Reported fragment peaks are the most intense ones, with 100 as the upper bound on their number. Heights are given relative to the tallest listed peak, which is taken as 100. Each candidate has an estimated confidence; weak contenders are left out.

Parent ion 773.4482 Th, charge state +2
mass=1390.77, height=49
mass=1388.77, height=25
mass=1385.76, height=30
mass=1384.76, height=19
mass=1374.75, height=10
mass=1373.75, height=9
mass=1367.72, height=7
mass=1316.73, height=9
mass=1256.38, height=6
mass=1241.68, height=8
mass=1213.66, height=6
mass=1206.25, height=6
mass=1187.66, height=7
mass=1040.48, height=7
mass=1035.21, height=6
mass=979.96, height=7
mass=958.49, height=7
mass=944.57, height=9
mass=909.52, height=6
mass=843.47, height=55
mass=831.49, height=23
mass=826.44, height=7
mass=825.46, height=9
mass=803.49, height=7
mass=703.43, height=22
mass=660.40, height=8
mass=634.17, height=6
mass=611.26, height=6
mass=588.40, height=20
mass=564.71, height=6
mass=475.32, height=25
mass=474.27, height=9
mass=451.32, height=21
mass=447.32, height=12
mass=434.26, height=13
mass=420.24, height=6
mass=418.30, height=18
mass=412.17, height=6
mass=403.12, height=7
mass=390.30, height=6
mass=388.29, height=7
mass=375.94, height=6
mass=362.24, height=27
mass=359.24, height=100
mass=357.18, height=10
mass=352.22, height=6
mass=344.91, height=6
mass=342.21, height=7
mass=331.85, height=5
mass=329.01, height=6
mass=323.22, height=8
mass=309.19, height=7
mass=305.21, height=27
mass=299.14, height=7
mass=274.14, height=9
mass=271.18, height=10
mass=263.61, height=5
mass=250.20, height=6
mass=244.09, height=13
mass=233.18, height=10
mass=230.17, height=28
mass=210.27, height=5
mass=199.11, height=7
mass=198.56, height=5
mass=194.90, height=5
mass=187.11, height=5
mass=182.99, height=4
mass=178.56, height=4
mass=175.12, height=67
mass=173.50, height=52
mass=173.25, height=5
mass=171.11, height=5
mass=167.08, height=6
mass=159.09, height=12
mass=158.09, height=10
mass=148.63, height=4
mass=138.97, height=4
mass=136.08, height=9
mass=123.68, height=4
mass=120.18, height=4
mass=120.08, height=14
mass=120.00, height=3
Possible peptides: {"[+304.2071]-GIIDQIQDALR": "secure"}
PTMs: a TMTpro tag on the N-terminus
Chemical formula: C61[13C]7H117N17[15N]2O21
Monoisotopic mass: 1544.8847 Da
Precursor mass error: -1.8 ppm
Matched intensity: 46%
Cleavages seen: 9 of 10
From protein: Transmembrane protein 94 (Tmem94, A0A8I6AA40)
Location: 184-194
Protein's organism: Rattus norvegicus
Precursor neutral mass: 1544.882 Da
Identified fragments: 175.12: y1, 359.24: y3, 474.27: y4, 843.47: y7, 958.49: y8, 362.24: b1, 475.32: b2, 588.40: b3, 703.43: b4, 831.49: b5, 944.57: b6, 1187.66: b8, 158.09: y1-NH3, 271.18: y2-NH3, 342.21: y3-NH3, 825.46: y7-H2O, 826.44: y7-NH3, 1241.68: b9-NH3, 447.32: a2, 803.49: a5, 244.09: internal DQ, 357.18: internal IDQ, 305.21: tag ion

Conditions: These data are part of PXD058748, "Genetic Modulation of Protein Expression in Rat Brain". The sample was prepared from Rattus norvegicus. Recorded for this sample: material: whole brain. Digestion protease: trypsin. MS instrument: Orbitrap Fusion | fragmentation: HCD.